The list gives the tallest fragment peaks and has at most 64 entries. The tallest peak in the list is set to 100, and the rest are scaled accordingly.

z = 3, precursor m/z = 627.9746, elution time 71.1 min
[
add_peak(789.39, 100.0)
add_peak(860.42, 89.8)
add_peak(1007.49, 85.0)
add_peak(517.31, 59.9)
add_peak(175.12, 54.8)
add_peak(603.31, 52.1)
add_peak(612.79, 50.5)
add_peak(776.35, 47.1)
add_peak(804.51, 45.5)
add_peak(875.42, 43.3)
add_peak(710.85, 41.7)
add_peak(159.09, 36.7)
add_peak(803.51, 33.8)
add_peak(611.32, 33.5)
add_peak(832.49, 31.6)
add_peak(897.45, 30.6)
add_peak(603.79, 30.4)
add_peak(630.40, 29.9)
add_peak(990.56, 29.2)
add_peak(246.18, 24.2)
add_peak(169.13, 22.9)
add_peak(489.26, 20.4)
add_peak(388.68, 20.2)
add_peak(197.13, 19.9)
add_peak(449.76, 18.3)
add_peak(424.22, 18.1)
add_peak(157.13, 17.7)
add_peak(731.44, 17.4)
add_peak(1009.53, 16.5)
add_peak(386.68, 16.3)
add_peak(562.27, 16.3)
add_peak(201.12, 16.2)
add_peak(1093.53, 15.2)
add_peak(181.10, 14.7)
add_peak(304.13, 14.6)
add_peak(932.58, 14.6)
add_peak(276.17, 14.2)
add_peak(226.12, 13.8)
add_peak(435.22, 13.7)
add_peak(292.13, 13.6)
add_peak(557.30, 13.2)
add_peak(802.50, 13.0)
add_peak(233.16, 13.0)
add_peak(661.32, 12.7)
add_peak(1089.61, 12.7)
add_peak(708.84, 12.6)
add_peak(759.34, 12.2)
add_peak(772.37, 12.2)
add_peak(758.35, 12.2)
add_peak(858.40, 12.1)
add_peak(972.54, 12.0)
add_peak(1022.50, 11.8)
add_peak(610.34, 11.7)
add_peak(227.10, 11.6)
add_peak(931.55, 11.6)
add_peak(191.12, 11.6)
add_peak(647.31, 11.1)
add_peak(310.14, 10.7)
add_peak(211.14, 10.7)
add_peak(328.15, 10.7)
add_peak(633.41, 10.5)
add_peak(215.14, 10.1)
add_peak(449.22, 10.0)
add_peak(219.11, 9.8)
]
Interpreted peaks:
  246.18 y2 +VK
  489.26 y4 +NE
  603.31 y5 +N
  789.39 y6 +W
  860.42 y7 +A
  1007.49 y8 +F
  276.17 b2 +FK
  647.31 b5 +NEQ
  776.35 b6 +E
  388.68 b6++
  875.42 b7 +V
  1022.50 b8 +F
  1093.53 b9 +A
  772.37 y6-NH3
  386.68 y6-NH3++
  758.35 b6-H2O
  858.40 b7-NH3
  191.12 internal FA-CO
  219.11 internal FA
  159.09 imm. W
Rank 1: FKNEQEVFAWNNEVK (0.99)
Modifications: none
Molecular formula: C86H124N22O26
Monoisotopic mass: 1880.9057 Da
Precursor error: -2.0 ppm
Matched intensity: 41%
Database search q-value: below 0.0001
Observed mass: 1880.902 Da

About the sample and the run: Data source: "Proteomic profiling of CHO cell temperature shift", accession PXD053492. The sample analysed here came from Cricetulus griseus. The sample: strain: CHO-K1 (monoclonal antibody producing); material: cells; medium: SFM-II; treatment: 37 °C (no shift). Protease used: trypsin. Fragmentation was carried out by HCD, with Orbitrap Eclipse as the instrument.